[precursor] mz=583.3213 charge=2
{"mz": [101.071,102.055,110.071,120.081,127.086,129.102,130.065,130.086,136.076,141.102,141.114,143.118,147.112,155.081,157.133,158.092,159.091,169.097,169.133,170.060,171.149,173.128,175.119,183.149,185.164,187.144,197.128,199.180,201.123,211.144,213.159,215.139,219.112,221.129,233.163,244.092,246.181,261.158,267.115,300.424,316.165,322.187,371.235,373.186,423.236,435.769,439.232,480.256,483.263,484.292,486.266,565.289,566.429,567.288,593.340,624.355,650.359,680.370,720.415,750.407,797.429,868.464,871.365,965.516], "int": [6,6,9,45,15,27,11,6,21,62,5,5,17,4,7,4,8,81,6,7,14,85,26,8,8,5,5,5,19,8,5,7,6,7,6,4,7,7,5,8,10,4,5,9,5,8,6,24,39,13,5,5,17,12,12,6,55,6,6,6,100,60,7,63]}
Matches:
1. SIPAFGLGTFR (99%)
PTMs: none
Chemical formula: C55H84N14O14
Monoisotopic mass: 1164.6291 Da
Intensity explained: 67%
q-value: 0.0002
Residues whose order the peaks leave open: S1-I2
Annotation: y7 at 797.429 | a2 at 173.128 | int PA at 169.097 | y9 at 965.516 | int PA-CO at 141.102 | y8 at 868.464 | y6 at 650.359 | F immonium at 120.081 | y9²⁺ at 483.263 | y1 at 175.119 | y4 at 480.256 | b2 at 201.123 | y5 at 593.340 | int PAF at 316.165 | int PAFG at 373.186 | int IP-CO at 183.149 | int IP at 211.144 | int AF at 219.112 | y3 at 423.236 | y1-NH3 at 158.092 | y2 at 322.187

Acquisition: Digestion enzyme: trypsin. The instrument used was Q Exactive HF.